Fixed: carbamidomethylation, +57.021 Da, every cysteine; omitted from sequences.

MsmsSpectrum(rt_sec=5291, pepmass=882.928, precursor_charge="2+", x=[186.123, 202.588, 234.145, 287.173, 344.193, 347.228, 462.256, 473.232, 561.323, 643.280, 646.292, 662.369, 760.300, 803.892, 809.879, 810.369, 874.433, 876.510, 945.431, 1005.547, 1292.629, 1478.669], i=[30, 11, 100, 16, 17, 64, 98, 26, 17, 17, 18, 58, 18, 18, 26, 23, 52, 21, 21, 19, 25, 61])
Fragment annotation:
y2	234.145
y3	347.228
y4	462.256
y5	561.323
y6	662.369
y9	1005.547
y12	1292.629
y14	1478.669
y15++	803.892
b3	287.173
b4	344.193
b5	473.232
b8	760.300
b16++	809.879
int GK	186.123
Hits:
  TGKGEGDDE(me)TVTVDLSK - 0.70
Measured neutral mass: 1763.841 Da

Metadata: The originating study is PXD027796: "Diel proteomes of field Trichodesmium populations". The sample: organism: Trichodesmium; material: colonies of mixed morphology; setting: open ocean surface, subtropical Atlantic; extract: SDS protein extract, tryptic digest. The digesting enzyme was trypsin. MS instrument: Q Exactive HF.